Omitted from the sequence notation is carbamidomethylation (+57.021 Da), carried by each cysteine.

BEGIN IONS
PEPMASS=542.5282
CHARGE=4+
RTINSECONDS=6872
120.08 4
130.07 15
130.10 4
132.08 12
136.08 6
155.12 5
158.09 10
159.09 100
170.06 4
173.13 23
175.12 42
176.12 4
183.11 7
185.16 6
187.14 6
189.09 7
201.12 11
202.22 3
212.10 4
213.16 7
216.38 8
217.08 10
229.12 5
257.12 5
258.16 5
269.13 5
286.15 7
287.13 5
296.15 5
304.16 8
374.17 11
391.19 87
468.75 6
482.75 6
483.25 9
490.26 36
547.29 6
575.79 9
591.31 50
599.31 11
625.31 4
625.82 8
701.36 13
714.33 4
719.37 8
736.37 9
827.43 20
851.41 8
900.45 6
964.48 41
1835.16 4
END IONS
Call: LDVDRVEHWVAQGATVSER (very high, 99%)
PTMs: none; Chemical formula: C93H147N29O31; Calculated monoisotopic mass: 2166.0818 Da; Precursor error: +0.9 ppm; Cleavages seen: 12 of 18; Protein match: Small ribosomal subunit protein bS16 (rpsP, B4EUW4); Residues: 52-70; Species: Proteus mirabilis
Marked peaks: 158.09: y1-NH3, 159.09: imm. W, 175.12: y1, 189.09: internal SE-CO, 201.12: a2, 217.08: internal SE, 229.12: b2, 257.12: internal AQG, 286.15: y2-H2O, 287.13: y2-NH3, 304.16: y2, 374.17: y3-NH3, 391.19: y3, 482.75: b8 2+, 490.26: y4, 575.79: b9 2+, 591.31: y5, 599.31: b5, 625.31: b10 2+, 701.36: y7-H2O, 719.37: y7, 827.43: b7, 900.45: y9-H2O, 964.48: b8

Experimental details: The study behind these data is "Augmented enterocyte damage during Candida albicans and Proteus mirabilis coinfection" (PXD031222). Species listed for the study: Candida albicans and Proteus mirabilis HI4320. Sample details: strain: HI4320; medium: KBM cell culture medium; treatment: none (unconditioned medium); time: 5 h. Digestion of the proteins employed trypsin. Instrument = Q Exactive HF.